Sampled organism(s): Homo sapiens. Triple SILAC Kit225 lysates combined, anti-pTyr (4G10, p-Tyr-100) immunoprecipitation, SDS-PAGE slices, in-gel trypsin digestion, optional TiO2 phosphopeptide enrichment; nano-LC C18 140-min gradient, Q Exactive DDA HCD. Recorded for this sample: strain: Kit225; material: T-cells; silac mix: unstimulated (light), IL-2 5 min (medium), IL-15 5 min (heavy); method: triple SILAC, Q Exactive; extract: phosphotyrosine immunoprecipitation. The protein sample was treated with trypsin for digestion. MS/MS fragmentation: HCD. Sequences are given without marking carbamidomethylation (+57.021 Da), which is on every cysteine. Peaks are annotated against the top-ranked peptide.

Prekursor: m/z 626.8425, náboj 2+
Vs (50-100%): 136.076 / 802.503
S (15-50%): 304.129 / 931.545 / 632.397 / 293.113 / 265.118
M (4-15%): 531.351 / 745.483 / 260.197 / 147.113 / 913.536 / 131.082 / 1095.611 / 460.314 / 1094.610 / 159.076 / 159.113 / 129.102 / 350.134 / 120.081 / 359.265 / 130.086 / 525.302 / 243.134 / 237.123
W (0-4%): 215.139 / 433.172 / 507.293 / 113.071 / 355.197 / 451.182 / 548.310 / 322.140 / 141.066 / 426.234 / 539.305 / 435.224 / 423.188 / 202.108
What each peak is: y1 = 147.11; y2 = 260.20; y3 = 359.27; y4 = 460.31; y5 = 531.35; y6 = 632.40; y7 = 745.48; y8 = 802.50; y9 = 931.55; y10 = 1094.61; b2 = 159.08; b3 = 322.14; b4 = 451.18; y1-H2O = 129.10; y1-NH3 = 130.09; y9-H2O = 913.54; b2-H2O = 141.07; b3-H2O = 304.13; b4-H2O = 433.17; a2 = 131.08; a4 = 423.19; internal LT = 215.14; internal TY-CO = 237.12; internal TY = 265.12; internal YQ[Deamidated] = 293.11; internal YQ[Deamidated]G = 350.13; immonium Y = 136.08; y10 isotope = 1095.61
Hits:
* GTYQ[Deamidated]GLTATVLK [secure]
Mods: deamidation on Q4
Molecular formula: C56H93N13O19
Error: -0.5 ppm
Observed mass: 1251.670 Da
Order taken from the database: G1-T2